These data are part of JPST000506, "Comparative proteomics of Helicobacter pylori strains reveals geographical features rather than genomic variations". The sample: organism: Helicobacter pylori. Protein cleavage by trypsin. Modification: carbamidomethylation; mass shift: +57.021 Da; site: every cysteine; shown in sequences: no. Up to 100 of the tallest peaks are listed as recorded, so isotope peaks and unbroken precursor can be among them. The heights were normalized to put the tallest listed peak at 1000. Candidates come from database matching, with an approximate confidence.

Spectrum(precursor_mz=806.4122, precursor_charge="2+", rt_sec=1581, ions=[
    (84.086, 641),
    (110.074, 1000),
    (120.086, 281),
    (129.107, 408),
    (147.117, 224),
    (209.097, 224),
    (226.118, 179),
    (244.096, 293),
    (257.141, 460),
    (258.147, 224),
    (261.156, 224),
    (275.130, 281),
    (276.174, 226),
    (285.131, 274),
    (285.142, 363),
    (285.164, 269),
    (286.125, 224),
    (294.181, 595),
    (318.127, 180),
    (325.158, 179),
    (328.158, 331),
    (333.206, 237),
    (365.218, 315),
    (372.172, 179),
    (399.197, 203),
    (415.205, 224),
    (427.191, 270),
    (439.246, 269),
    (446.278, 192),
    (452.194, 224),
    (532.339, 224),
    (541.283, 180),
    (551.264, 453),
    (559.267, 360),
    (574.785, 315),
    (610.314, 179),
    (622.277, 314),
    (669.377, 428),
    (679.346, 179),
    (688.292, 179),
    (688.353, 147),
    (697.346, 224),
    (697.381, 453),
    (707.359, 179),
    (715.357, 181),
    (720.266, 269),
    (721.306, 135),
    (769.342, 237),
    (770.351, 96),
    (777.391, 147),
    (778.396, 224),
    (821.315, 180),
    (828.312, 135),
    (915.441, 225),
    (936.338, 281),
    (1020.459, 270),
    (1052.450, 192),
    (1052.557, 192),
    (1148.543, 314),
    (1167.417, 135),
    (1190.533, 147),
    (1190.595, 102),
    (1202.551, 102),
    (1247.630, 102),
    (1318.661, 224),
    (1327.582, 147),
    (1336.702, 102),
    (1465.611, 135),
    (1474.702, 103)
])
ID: KFGQVHHAENVAFK
Est. probability: 98%
Molecular formula: C74H110N22O19
Source protein: Heme oxygenase HugZ (hugZ, O25087)
Species: Helicobacter pylori
Measured neutral mass: 1610.810 Da
Fragment matches: 110.074 = Imm-H, 276.174 = b2, 294.181 = y2, 365.218 = y3, 446.278 = y4-H2O, 574.785 = b10(2+), 669.377 = a6, 697.381 = b6, 707.359 = y6, 778.396 = y7, 1148.543 = b10, 1247.630 = b11, 1318.661 = b12, 1336.702 = y12